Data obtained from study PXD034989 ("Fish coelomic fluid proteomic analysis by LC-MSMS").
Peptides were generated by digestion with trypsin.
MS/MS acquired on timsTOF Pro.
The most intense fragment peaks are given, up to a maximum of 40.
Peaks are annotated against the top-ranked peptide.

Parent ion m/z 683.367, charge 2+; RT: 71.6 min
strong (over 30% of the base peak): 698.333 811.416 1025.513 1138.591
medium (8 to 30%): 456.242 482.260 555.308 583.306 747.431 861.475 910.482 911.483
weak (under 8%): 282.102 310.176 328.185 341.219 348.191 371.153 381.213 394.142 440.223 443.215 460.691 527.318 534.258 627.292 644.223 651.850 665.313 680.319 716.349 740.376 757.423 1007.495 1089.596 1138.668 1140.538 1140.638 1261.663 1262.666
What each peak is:
- 310.176: y2+
- 328.185: internal-IDV
- 341.219: b3+
- 381.213: y3+
- 443.215: internal-DVID
- 456.242: b4+
- 482.260: y4+
- 527.318: a5+
- 555.308: b5+
- 583.306: y5+
- 680.319: y6-H2O+
- 698.333: y6+
- 811.416: y7+
- 910.482: y8+
- 1007.495: y9-H2O+
- 1025.513: y9+
- 1138.591: y10+
Likeliest peptide: NIIDVIDTTAYK, 99%
Modifications: none
Elemental formula: C61H100N14O21
Theoretical neutral mass: 1364.7187 Da
Backbone bonds with an ion: 9 of 11
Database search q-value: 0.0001